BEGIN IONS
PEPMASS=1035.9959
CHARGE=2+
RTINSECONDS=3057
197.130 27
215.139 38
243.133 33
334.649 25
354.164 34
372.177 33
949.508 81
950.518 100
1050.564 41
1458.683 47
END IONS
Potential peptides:
* ELEELDYETPANSGFTKK (0.60)
Fragment annotation:
949.508: y9
1050.564: y10
243.133: b2
372.177: b3
354.164: b3-H2O
215.139: a2

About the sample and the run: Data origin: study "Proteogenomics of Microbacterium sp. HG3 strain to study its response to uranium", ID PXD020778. Species of origin: Microbacterium sp. Experimental condition: strain: HG3. The peptides come from proteins digested with trypsin. These spectra were measured on Q Exactive HF.